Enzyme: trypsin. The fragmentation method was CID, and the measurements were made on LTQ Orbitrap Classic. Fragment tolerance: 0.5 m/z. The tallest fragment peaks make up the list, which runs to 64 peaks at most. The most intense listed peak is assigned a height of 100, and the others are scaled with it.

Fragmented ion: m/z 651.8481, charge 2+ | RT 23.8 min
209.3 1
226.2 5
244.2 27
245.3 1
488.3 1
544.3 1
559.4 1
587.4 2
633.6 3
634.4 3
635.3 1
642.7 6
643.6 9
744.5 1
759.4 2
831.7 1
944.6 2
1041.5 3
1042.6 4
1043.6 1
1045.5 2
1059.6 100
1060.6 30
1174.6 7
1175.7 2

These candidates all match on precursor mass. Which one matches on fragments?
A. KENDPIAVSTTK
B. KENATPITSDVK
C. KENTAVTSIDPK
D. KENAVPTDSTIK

It is C, KENTAVTSIDPK. Ion matches (b and y): 3 for A, 5 for B, 12 for C and 4 for D.

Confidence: 99%
What each peak is: 226.2 = y2-H2O | 244.2 = y2 | 544.3 = b5 | 559.4 = y5 | 744.5 = b7 | 944.6 = b9 | 1041.5 = b10-H2O | 1042.6 = b10-NH3 | 1043.6 = b10-NH3 M+1 | 1045.5 = y10 | 1059.6 = b10 | 1060.6 = b10 M+1 | 1174.6 = y11 | 1175.7 = y11 M+1